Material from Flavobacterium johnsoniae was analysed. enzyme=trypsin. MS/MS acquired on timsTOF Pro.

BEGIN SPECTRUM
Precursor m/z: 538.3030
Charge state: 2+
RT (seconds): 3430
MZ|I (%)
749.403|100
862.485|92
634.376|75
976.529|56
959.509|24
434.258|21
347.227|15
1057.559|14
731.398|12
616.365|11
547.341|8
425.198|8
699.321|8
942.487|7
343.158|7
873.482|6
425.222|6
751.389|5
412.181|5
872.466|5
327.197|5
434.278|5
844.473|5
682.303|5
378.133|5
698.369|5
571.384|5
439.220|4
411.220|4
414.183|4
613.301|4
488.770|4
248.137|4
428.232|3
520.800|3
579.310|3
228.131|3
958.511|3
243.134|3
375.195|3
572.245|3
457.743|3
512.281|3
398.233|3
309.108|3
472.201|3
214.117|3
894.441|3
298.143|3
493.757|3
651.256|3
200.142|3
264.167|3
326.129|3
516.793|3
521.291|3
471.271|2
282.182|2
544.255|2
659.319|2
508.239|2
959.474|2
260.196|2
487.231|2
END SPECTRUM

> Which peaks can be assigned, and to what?
260.196 [y2], 347.227 [y3], 434.258 [y4], 547.341 [y5], 634.376 [y6], 749.403 [y7], 862.485 [y8], 976.529 [y9], 488.770 [y9^2+], 214.117 [b2], 327.197 [b3], 616.365 [y6-H2O], 731.398 [y7-H2O], 844.473 [y8-H2O], 958.511 [y9-H2O], 959.509 [y9-NH3], 425.198 [b4-NH3], 343.158 [internal NLD]

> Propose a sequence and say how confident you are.
VNLDSLSSLK (99%)

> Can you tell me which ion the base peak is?
m/z 749.403 = y7; the last 7 residues (DSLSSLK), charge 1+.

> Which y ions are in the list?
y2, y3, y4, y5, y6, y7, y8 and y9.

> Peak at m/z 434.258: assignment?
The peak at m/z 434.258 belongs to y4, i.e. the last 4 residues (SSLK), charge 1+.